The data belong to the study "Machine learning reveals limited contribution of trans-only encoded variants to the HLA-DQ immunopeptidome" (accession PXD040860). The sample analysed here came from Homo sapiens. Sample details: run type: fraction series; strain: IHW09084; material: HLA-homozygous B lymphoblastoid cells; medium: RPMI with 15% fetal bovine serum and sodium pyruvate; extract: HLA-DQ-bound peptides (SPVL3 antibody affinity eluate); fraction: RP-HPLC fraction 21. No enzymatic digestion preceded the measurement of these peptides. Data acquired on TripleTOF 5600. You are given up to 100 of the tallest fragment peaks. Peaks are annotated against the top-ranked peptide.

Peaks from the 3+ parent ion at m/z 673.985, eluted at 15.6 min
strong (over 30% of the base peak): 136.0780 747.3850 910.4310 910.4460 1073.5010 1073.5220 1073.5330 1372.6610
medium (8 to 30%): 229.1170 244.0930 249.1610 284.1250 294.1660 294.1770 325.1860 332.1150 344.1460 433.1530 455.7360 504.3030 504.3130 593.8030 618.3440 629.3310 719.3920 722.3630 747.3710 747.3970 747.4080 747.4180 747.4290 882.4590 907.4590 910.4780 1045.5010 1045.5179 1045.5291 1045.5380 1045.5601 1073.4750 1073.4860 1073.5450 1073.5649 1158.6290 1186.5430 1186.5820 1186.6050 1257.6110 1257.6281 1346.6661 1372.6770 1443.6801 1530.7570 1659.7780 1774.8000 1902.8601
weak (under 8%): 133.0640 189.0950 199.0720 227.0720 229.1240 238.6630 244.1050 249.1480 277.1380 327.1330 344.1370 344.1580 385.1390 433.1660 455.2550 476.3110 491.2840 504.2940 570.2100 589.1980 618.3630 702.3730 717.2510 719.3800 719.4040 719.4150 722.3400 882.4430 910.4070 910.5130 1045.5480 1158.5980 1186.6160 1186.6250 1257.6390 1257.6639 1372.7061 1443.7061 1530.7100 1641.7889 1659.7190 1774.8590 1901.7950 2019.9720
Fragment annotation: 294.1660 b2 +RH, 504.3030 b4 +PI, 618.3440 b5 +N, 747.3850 b6 +E, 910.4460 b7 +Y, 455.7360 b7++, 1073.5220 b8 +Y, 1186.6050 b9 +I, 593.8030 b9++, 1257.6390 b10 +A, 629.3310 b10++, 1372.6610 b11 +D, 1443.7061 b12 +A, 722.3630 b12++, 1530.7570 b13 +S, 1659.7780 b14 +E, 1774.8000 b15 +D, 1902.8601 b16 +Q, 229.1170 y2-NH3, 344.1460 y3-NH3, 277.1380 b2-NH3, 1641.7889 b14-H2O, 476.3110 a4, 719.3920 a6, 882.4590 a7, 1045.5179 a8, 1158.5980 a9, 325.1860 internal PIN, 136.0780 immonium Y
Ranked matches:
1. RHPINEYYIADASEDQV [high]
Chemical formula: C88H130N24O31
Matched intensity: 42%
Protein: Sortilin-related receptor (SORL1, Q92673)
Protein positions: 343-359
Protein's organism: Homo sapiens
Measured neutral mass: 2018.933 Da
Residues whose order the peaks leave open: R1-H2, P3-I4